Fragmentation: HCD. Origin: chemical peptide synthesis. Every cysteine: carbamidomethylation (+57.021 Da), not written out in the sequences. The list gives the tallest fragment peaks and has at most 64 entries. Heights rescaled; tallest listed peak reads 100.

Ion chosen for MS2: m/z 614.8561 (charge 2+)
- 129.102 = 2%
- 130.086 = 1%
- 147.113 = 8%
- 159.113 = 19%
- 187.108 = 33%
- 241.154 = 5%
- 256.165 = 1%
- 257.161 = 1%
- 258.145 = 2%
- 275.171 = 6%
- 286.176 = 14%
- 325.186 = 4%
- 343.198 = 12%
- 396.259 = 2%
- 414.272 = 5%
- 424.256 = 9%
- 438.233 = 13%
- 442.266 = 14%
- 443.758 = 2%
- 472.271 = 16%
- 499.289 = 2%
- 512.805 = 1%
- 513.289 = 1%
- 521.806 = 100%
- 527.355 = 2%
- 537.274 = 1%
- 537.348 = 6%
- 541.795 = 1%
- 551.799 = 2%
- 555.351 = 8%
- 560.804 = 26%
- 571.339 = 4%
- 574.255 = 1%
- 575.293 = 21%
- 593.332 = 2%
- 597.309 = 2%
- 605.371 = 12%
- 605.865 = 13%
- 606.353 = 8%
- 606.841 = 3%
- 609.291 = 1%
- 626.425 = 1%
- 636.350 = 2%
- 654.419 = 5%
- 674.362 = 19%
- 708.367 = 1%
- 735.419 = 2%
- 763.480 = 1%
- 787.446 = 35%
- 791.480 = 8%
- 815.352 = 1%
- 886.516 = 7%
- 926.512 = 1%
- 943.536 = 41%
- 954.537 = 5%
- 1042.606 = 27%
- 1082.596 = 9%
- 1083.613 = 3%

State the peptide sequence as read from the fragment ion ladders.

The uncharged mass of the precursor at m/z 614.8561 (2+) is 1227.698 Da.

y ladder (C-terminus first), start = water + proton (19.018):
y1 147.113: +128.095 = K
y2 275.171: +128.058 = Q
y3 438.233: +163.062 = Y
y4 575.293: +137.060 = H
y5 674.362: +99.069 = V
y6 787.446: +113.084 = L/I
y7 886.516: +99.070 = V
y8 943.536: +57.020 = G
y9 1042.606: +99.070 = V
Mass difference, last y ion to MH+: 186.10 = possibly W, or S + V (order not shown)

Here is the b series, read from the N-terminus and starting from a proton (1.007):
b2 187.108: +186.101 = possibly S + V (order not shown)
b3 286.176: +99.068 = V
b4 343.198: +57.022 = G
b5 442.266: +99.068 = V
b6 555.351: +113.085 = L/I
b7 654.419: +99.068 = V
b8 791.480: +137.061 = H
b9 954.537: +163.057 = Y
b10 1082.596: +128.059 = Q
The whole peptide (MH+ - H2O) lies 128.10 above the last b ion, matching K

Together the steps give [gap 186.101]VGVLVHYQK, with each open stretch written as its mass. Any L could be I.

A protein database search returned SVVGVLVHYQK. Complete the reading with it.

186.101 Da is SV, whose residues add up to 186.100.
The whole peptide comes to 1227.698 Da, against 1227.698 measured.

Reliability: secure, 99%
Peaks accounted for: 129.102 (y1-18), 130.086 (y1-17), 147.113 (y1), 159.113 (a2), 187.108 (b2), 256.165 (internal-VVG), 257.161 (y2-18), 258.145 (y2-17), 275.171 (y2), 286.176 (b3), 325.186 (b4-18), 343.198 (b4), 414.272 (a5), 424.256 (b5-18), 438.233 (y3), 442.266 (b5), 443.758 (y7^2+), 472.271 (y8^2+), 513.289 (y9-17^2+), 521.806 (y9^2+), 527.355 (a6), 555.351 (b6), 571.339 (y10^2+), 575.293 (y4), 626.425 (a7), 654.419 (b7), 674.362 (y5), 763.480 (a8), 787.446 (y6), 791.480 (b8), 886.516 (y7), 926.512 (y8-17), 943.536 (y8), 954.537 (b9), 1042.606 (y9), 1082.596 (b10)